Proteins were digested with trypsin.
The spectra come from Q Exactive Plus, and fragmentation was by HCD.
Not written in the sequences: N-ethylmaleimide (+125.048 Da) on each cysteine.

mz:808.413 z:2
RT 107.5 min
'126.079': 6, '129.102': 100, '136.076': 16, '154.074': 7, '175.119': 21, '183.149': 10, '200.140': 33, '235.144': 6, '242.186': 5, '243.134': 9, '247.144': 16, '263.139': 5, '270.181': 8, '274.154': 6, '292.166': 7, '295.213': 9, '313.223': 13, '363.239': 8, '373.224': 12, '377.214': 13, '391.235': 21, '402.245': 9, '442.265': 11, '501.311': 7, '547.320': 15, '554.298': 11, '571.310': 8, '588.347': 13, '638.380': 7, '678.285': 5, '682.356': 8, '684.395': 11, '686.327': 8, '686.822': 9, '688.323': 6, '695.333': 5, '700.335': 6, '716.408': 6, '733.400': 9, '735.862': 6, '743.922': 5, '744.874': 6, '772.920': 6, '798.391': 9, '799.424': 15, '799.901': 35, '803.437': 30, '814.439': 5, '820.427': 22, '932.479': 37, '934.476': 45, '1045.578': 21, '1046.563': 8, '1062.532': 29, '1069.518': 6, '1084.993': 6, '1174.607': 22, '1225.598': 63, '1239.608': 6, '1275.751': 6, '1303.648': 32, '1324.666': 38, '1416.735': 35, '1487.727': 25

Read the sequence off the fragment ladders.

The precursor, m/z 808.413 with charge state 2+, has neutral mass 1614.811 Da.

Beginning at water plus a proton (19.018), read the y ions from the C-terminus:
y1 175.119: +156.101 = R
y3 377.214: +202.095 = tentatively A + M, or T + T, order unknown
y5 547.320: +170.106 = tentatively A + V, or G + L/I, order unknown
y6 733.400: +186.080 = W
y7 820.427: +87.027 = S
y8 934.476: +114.049 = N
y9 1062.532: +128.056 = Q
y10 1225.598: +163.066 = Y
y11 1324.666: +99.068 = V
y12 1487.727: +163.061 = Y
The whole peptide (MH+) lies 128.09 above the last y ion, matching K

b ladder (N-terminus first), start = proton (1.007):
b2 292.166: +291.159 = tentatively K + Y, order unknown
b3 391.235: +99.069 = V
b4 554.298: +163.063 = Y
b5 682.356: +128.058 = Q
b ion 1069.518: +387.162 = an open gap
b ion 1239.608: +170.090 = tentatively A + V, or G + L/I, order unknown
Remaining mass between the last b ion and MH+ - H2O: 358.20 = an open gap

Reading, N- to C-terminus: KYVYQNSW[gap 170.090][gap 202.095]R (unresolved stretches are given as masses).

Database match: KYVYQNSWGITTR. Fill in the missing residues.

GI accounts for the 170.090 gap (calc. 170.106).
TT accounts for the 202.095 gap (calc. 202.095).
The whole peptide comes to 1614.815 Da, against 1614.811 measured.

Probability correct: 0.99
Marked peaks: y1 +R (175.119), y3 +TT (377.214), y5 +GI (547.320), y6 +W (733.400), y7 +S (820.427), y8 +N (934.476), y9 +Q (1062.532), y10 +Y (1225.598), y11 +V (1324.666), y12 +Y (1487.727), b2 +KY (292.166), b3 +V (391.235), b4 +Y (554.298), b5 +Q (682.356), b8 +NSW (1069.518), b10 +GI (1239.608), b2-H2O (274.154), b3-H2O (373.224), a3 (363.239), parent-NH3 2+ (799.901), internal YV-CO (235.144), internal YV (263.139), immonium Y (136.076)
Looks chimeric with: AKLEELESQSVNLR, charge 2, m/z 808.44; its peaks: b2 (200.140), b3 (313.223), y3 (402.245), b4 (442.265), y4 (501.311), b5 (571.310), y5 (588.347), b6 (684.395), y6 (716.408), y7 (803.437), y8 (932.479), y10 (1174.607), y11 (1303.648), y12 (1416.735)